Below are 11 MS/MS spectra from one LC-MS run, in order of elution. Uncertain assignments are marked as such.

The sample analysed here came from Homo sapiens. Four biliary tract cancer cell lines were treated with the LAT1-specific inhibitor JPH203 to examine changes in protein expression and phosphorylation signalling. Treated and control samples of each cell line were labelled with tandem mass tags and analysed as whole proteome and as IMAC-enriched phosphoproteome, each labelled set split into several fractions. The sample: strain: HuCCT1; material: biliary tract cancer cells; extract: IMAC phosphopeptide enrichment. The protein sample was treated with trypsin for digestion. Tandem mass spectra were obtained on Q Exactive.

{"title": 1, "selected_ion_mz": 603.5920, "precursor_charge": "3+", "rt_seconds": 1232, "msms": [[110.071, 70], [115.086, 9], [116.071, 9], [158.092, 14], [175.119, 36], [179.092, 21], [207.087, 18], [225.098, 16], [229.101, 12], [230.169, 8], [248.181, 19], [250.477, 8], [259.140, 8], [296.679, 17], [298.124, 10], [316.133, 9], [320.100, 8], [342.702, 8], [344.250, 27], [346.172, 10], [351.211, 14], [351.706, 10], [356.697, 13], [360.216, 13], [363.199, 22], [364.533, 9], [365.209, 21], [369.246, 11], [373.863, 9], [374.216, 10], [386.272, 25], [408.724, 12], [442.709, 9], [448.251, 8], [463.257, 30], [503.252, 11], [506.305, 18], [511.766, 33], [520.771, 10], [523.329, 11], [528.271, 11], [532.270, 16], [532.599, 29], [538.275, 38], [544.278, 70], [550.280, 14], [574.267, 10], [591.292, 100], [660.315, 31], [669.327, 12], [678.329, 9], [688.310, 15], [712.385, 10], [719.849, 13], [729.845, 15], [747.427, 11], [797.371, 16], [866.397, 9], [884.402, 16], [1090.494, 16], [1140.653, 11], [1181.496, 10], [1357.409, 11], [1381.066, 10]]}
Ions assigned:
- y1, 175.119
- y3, 363.199
- y5, 591.292
- b1, 386.272
- b2, 523.329
- y1-17, 158.092
- y2-17, 259.140
- y3-17, 346.172
- y5-17, 574.267
- y6-98, 660.315
- y7-98, 797.371
- y8-98, 884.402
- y8-98^2, 442.709
- b2-17, 506.305
- b3-98^2, 296.679
- b4-98^2, 365.209
- b5-98^2, 408.724
- internal-PMS-18, 298.124
- internal-PMS, 316.133
- imm(H), 110.071
- intact tag, 230.169
ID: (+229.16)-RHS(+79.97)HSHS(+79.97)PMSTR, 0.98
Mods: a TMT 6/10/11-plex tag on the N-terminus, phosphorylation on S3 and phosphorylation on S7
Chemical formula: C64[13C]4H112N25[15N]O26P2S
Theoretical neutral mass: 1807.7542 Da
Error: +0.0 ppm
Species: Homo sapiens
Observed mass: 1807.754 Da

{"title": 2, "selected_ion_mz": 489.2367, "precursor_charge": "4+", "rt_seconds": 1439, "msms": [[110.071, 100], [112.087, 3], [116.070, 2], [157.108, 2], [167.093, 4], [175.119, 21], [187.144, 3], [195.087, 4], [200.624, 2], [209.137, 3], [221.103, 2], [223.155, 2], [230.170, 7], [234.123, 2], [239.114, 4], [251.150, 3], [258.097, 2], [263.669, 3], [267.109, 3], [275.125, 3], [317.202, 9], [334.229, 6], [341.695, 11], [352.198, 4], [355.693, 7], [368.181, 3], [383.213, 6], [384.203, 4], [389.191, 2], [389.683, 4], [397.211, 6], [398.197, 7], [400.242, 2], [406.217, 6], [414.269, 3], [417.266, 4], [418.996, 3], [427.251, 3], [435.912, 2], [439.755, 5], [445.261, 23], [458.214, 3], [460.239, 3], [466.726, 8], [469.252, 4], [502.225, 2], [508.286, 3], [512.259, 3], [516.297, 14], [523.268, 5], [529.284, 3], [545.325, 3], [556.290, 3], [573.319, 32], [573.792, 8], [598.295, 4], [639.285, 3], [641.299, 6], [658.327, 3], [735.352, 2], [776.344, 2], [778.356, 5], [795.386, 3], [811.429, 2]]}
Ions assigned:
- y1, 175.119
- b1, 317.202
- b2, 445.261
- b3, 516.297
- y1-18, 157.108
- y6-17^2, 389.191
- b2-18, 427.251
- a2, 417.266
- imm(R-17), 112.087
- intact tag, 230.170
ID: (+229.16)-SQASPSEDEETFELR, 0.90
Mods: a TMT 6/10/11-plex tag on the N-terminus
Chemical formula: C79[13C]4H129N20[15N]O33
Theoretical neutral mass: 1952.9166 Da
Error: +0.5 ppm
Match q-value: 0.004
Species: Homo sapiens
Observed mass: 1952.918 Da

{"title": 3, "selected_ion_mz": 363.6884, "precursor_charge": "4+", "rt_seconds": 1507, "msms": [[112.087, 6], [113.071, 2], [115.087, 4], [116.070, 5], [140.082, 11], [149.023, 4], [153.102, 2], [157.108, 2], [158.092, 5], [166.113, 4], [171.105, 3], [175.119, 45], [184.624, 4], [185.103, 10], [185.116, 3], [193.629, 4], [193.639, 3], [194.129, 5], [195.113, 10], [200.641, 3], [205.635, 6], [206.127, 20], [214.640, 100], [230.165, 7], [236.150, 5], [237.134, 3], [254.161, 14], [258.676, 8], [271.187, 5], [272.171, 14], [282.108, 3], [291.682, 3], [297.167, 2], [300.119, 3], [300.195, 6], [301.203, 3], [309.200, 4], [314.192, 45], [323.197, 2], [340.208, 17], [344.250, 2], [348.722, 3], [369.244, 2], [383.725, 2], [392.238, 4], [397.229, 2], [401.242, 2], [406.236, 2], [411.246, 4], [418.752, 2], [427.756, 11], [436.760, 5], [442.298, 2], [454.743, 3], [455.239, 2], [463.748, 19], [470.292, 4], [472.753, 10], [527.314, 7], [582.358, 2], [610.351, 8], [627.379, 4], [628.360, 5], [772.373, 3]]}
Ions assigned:
- y1, 175.119
- y2^2, 166.113
- y3^2, 214.640
- b1^2, 193.639
- b4^2, 323.197
- y1-18, 157.108
- y1-17, 158.092
- y2-17, 314.192
- y3-17, 411.246
- y3-17^2, 206.127
- b2-17, 470.292
- b3-17, 527.314
- b4-18, 627.379
- b4-17, 628.360
- b6-98^2, 406.236
- b7-98^2, 463.748
- internal-PR, 254.161
- imm(R-17), 112.087
ID: (+229.16)-RTGTPS(+79.97)DPRR, 0.60 / (+229.16)-RTGT(+79.97)PSDPRR, 0.40
Same sequence; the site is what is uncertain.
Species: Homo sapiens
Observed mass: 1450.724 Da

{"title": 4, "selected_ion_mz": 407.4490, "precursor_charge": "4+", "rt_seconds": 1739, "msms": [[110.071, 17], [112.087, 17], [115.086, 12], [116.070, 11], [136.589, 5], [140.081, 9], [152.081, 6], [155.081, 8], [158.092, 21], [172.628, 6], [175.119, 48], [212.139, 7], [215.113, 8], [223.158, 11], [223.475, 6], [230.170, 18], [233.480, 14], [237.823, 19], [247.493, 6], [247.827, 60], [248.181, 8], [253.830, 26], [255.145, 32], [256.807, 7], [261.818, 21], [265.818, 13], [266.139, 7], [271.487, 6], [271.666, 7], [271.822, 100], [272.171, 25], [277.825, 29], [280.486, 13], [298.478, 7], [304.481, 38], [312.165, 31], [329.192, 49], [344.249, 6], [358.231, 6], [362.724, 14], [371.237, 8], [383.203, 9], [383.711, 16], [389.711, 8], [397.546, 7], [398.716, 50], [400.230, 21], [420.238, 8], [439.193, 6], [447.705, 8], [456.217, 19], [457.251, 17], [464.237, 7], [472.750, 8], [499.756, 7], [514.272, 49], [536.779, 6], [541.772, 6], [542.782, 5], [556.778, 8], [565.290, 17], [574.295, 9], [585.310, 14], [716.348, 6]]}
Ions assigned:
- y1, 175.119
- y2, 272.171
- y2^2, 136.589
- y3, 329.192
- y4, 400.230
- y5, 457.251
- y6, 514.272
- y7, 585.310
- y8, 716.348
- b4^3, 266.139
- b5^2, 456.217
- b5^3, 304.481
- y1-17, 158.092
- y2-17, 255.145
- y3-17, 312.165
- y4-17, 383.203
- b3-98^2, 271.666
- b5-17^2, 447.705
- b6-98^2, 472.750
- b8-98^2, 536.779
- b9-98^2, 565.290
- internal-GP, 155.081
- imm(R-17), 112.087
- intact tag, 230.170
ID: (+229.16)-RSS(+79.97)RDMAGGAGPR, 0.55 / (+229.16)-RS(+79.97)SRDMAGGAGPR, 0.40
Same sequence; the site is what is uncertain.
Species: Homo sapiens
Observed mass: 1625.767 Da

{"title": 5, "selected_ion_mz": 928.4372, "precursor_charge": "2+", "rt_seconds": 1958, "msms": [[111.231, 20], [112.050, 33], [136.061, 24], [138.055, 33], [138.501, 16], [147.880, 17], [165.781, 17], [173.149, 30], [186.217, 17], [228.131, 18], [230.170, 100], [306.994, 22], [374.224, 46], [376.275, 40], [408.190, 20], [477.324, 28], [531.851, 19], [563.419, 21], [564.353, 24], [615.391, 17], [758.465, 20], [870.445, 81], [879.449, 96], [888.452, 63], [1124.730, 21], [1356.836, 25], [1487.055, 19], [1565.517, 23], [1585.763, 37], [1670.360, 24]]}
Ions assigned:
- y1, 376.275
- y2, 477.324
- y3, 564.353
- b2, 374.224
- prec-98^2, 879.449
- intact tag, 230.170
ID: (+229.16)-GSTS(+79.97)STSGSSGSSTK(+229.16), 0.25 / (+229.16)-GSTSS(+79.97)TSGSSGSSTK(+229.16), 0.15 / (+229.16)-GST(+79.97)SSTSGSSGSSTK(+229.16), 0.10 / (+229.16)-GSTSSTSGSSGS(+79.97)STK(+229.16), 0.10
Same sequence; the site is what is uncertain.
Observed mass: 1854.860 Da

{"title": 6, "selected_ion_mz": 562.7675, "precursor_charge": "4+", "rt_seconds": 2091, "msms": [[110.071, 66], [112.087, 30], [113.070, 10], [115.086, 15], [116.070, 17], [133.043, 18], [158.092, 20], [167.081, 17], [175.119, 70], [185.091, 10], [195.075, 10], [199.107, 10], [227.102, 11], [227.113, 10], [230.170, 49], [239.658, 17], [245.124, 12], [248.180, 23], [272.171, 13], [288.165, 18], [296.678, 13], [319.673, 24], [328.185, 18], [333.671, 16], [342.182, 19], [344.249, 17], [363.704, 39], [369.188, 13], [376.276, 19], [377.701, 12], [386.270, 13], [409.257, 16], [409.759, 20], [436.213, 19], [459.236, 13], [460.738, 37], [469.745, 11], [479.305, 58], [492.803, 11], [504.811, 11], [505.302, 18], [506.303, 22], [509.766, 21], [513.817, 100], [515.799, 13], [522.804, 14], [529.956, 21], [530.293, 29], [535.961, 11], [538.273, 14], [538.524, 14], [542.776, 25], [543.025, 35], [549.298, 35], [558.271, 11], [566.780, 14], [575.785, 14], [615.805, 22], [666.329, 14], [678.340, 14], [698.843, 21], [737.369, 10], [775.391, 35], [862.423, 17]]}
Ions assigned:
- y1, 175.119
- y4, 436.213
- y5, 549.298
- y6, 678.340
- y7, 775.391
- y8, 862.423
- y9^2, 509.766
- y11^2, 615.805
- b1, 386.270
- b3^2, 342.182
- b4^2, 377.701
- y1-17, 158.092
- y2-17, 245.124
- y13-98^2, 698.843
- b2-17, 506.303
- b3-17, 666.329
- b3-17^2, 333.671
- b4-17, 737.369
- b4-17^2, 369.188
- b6-98^2, 460.738
- b8-98^2, 566.780
- prec-98^4, 538.273
- imm(H), 110.071
- imm(R-17), 112.087
- imm(C(cam)), 133.043
- intact tag, 230.170
- prec-98^4+i, 538.524
ID: (+229.16)-RHC(+57.02)APS(+79.97)PDRSPELSSSR, 0.95
Mods: a TMT 6/10/11-plex tag on the N-terminus, carbamidomethylation on C3 and phosphorylation on S6
Chemical formula: C85[13C]4H148N30[15N]O33PS
Theoretical neutral mass: 2247.0419 Da
Error: -0.4 ppm
Species: Homo sapiens
Observed mass: 2247.041 Da

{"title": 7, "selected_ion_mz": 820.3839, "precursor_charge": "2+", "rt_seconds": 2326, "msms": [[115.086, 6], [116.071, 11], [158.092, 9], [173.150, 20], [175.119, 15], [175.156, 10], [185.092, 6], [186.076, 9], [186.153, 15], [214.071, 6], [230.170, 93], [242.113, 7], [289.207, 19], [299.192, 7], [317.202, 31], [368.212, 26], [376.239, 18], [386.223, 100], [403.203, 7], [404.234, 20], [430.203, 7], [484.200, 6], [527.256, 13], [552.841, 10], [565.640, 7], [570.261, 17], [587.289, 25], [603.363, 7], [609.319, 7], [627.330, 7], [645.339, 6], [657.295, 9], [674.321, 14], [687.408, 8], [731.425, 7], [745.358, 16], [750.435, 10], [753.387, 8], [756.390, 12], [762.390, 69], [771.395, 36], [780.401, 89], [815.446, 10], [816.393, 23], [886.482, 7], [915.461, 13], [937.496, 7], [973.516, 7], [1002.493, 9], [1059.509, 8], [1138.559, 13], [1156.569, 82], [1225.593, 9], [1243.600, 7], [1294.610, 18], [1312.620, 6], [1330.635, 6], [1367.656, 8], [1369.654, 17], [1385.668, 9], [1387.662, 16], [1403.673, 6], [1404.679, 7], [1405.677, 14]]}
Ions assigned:
- y1, 175.119
- y5, 403.203
- y7, 587.289
- y8, 674.321
- y9, 745.358
- y10, 816.393
- y11, 915.461
- y12, 1002.493
- y13, 1059.509
- y14, 1156.569
- b1, 317.202
- b2, 484.200
- y1-17, 158.092
- y7-17, 570.261
- y8-17, 657.295
- y14-18, 1138.559
- y15-98, 1225.593
- b2-98, 386.223
- b5-98, 627.330
- a1, 289.207
- prec-98^2, 771.395
- internal-SP, 185.092
- internal-PGS, 242.113
- intact tag, 230.170
ID: (+229.16)-SS(+79.97)PGSVAASPSGGGGR, 0.95
Mods: a TMT 6/10/11-plex tag on the N-terminus and phosphorylation on S2
Chemical formula: C60[13C]4H108N20[15N]O27P
Theoretical neutral mass: 1638.7566 Da
Error: -2.0 ppm
Species: Homo sapiens
Observed mass: 1638.753 Da

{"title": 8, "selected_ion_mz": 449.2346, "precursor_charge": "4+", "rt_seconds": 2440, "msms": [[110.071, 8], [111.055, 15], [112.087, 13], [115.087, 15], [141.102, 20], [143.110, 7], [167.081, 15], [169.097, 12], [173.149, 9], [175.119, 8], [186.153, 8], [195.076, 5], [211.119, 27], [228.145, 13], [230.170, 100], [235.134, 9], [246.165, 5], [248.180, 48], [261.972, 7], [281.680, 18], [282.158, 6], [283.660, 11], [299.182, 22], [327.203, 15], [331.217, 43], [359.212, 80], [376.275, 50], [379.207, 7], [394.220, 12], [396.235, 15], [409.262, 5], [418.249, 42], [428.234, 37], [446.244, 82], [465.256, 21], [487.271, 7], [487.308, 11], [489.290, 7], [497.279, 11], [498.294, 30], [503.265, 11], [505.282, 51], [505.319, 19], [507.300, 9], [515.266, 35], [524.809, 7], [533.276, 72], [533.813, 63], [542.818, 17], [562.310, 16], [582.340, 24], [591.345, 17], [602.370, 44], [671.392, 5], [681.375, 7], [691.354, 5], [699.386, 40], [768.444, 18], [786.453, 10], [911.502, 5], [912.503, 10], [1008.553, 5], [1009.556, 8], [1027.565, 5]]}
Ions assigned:
- y1, 376.275
- y2, 505.319
- y3, 602.370
- b1, 359.212
- b2, 446.244
- b3, 533.276
- y2-18, 487.308
- y4-98, 671.392
- y5-98, 768.444
- y7-98^2, 498.294
- y8-98^2, 533.813
- y9-98^2, 582.340
- b2-18, 428.234
- b3-18, 515.266
- a1, 331.217
- a2, 418.249
- a3, 505.282
- internal-PA-28, 141.102
- internal-PA, 169.097
- internal-AR, 228.145
- internal-AAR, 299.182
- internal-PAAR, 396.235
- imm(R-17), 112.087
- intact tag, 230.170
ID: (+229.16)-ESSPAARPS(+79.97)PEK(+229.16), 0.95
Mods: a TMT 6/10/11-plex tag on the N-terminus, phosphorylation on S9 and a TMT 6/10/11-plex tag on K12
Chemical formula: C68[13C]8H127N18[15N]2O27P
Theoretical neutral mass: 1792.9126 Da
Error: -1.9 ppm
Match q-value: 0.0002
Species: Homo sapiens
Observed mass: 1792.909 Da

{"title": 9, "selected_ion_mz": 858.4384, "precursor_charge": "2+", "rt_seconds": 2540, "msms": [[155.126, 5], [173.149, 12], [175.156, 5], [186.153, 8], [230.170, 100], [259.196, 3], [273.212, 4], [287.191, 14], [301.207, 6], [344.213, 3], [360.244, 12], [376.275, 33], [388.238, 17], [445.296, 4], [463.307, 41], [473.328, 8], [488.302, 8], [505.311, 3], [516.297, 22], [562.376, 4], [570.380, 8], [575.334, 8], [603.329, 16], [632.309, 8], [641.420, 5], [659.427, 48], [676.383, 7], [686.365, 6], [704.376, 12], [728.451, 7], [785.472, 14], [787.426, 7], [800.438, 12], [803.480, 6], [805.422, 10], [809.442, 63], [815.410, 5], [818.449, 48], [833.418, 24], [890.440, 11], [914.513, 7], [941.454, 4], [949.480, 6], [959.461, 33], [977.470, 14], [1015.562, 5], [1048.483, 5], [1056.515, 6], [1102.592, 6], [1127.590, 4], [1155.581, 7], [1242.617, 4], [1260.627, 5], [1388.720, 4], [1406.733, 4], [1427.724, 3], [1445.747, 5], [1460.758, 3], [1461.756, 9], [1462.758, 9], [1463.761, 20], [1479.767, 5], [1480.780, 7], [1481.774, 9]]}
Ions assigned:
- y1, 376.275
- y2, 463.307
- y3, 562.376
- y4, 659.427
- b1, 287.191
- b2, 388.238
- b3, 516.297
- b4, 603.329
- b5, 704.376
- b6, 833.418
- b7, 890.440
- y2-18, 445.296
- y4-18, 641.420
- y5-98, 728.451
- y6-98, 785.472
- y7-98, 914.513
- y8-98, 1015.562
- y9-98, 1102.592
- b5-18, 686.365
- b6-18, 815.410
- b8-98, 959.461
- b9-98, 1056.515
- b10-98, 1155.581
- b11-98, 1242.617
- a1, 259.196
- a2, 360.244
- a3, 488.302
- a4, 575.334
- a5, 676.383
- a6, 805.422
- prec-98^2, 809.442
- intact tag, 230.170
ID: (+229.16)-GTQSTEGS(+79.97)PVSK(+229.16), 0.99
Mods: a TMT 6/10/11-plex tag on the N-terminus, phosphorylation on S8 and a TMT 6/10/11-plex tag on K12
Chemical formula: C63[13C]8H121N16[15N]2O28P
Theoretical neutral mass: 1714.8544 Da
Error: +4.5 ppm
Species: Homo sapiens
Observed mass: 1714.862 Da

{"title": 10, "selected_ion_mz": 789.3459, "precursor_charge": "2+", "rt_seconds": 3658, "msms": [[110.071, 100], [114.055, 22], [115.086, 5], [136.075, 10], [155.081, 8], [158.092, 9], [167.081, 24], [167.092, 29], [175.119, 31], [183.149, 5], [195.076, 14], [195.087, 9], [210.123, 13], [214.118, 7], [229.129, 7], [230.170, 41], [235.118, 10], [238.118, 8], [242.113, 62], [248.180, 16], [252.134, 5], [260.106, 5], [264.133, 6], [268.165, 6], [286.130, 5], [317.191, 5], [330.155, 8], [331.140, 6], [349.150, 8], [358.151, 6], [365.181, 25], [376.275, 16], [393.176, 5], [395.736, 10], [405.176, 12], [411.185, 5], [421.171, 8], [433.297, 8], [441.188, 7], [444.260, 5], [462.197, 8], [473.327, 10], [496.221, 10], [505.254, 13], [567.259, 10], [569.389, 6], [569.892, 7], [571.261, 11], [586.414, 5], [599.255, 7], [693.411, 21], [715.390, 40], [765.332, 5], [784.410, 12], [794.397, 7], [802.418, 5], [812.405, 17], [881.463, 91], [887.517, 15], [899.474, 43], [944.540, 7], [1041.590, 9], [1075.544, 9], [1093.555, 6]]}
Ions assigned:
- y1, 175.119
- y3, 317.191
- y5, 505.254
- y7, 715.390
- b1, 114.055
- b2, 242.113
- b3, 405.176
- b4, 462.197
- b5, 599.255
- y1-17, 158.092
- y2-17, 229.129
- y8-98, 784.410
- y9-98, 881.463
- y11-98, 1075.544
- b7-98, 765.332
- a2, 214.118
- a5, 571.261
- internal-GH-28, 167.092
- internal-GH, 195.087
- internal-HP, 235.118
- internal-GMA, 260.106
- internal-PLG, 268.165
- internal-GMAA, 331.140
- internal-QYG, 349.150
- internal-YGH, 358.151
- imm(H), 110.071
- imm(Y), 136.075
ID: (+42.01)-AQYGHPS(+79.97)PLGMAAR, 0.90
Mods: acetylation on the N-terminus and phosphorylation on S7
Chemical formula: C65H101N20O22PS
Theoretical neutral mass: 1576.6858 Da
Error: -5.4 ppm
Species: Homo sapiens
Observed mass: 1576.677 Da

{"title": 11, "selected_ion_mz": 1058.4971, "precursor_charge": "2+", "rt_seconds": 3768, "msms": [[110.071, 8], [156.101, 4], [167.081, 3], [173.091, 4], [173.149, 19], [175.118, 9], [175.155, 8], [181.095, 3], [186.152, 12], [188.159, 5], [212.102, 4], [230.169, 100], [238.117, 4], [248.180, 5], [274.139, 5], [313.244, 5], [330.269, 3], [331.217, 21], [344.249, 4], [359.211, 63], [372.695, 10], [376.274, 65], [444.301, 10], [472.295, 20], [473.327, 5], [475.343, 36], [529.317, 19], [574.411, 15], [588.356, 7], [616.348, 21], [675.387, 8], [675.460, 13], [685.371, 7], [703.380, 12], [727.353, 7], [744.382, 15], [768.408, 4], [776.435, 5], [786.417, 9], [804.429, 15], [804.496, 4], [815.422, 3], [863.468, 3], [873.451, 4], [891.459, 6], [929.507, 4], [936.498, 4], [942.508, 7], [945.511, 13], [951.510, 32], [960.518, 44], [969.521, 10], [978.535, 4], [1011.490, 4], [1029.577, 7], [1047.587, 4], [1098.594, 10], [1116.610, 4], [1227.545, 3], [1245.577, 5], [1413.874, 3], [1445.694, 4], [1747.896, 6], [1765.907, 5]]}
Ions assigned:
- y1, 376.274
- y2, 475.343
- y3, 574.411
- y4, 675.460
- y5, 804.496
- b1, 359.211
- b2, 472.295
- b3, 529.317
- b4, 616.348
- b5, 703.380
- b6, 804.429
- b7, 891.459
- b5-18, 685.371
- b6-18, 786.417
- b7-18, 873.451
- a1, 331.217
- a2, 444.301
- a4, 588.356
- a5, 675.387
- a6, 776.435
- a7, 863.468
- intact tag, 230.169
ID: (+229.16)-EIGSSTSS(+79.97)S(+79.97)SETVVK(+229.16), 0.20 / (+229.16)-EIGSSTSS(+79.97)SS(+79.97)ETVVK(+229.16), 0.15 / (+229.16)-EIGSSTS(+79.97)S(+79.97)SSETVVK(+229.16), 0.15 / (+229.16)-EIGSSTS(+79.97)SSS(+79.97)ETVVK(+229.16), 0.15
Same sequence; the site is what is uncertain.
Observed mass: 2114.980 Da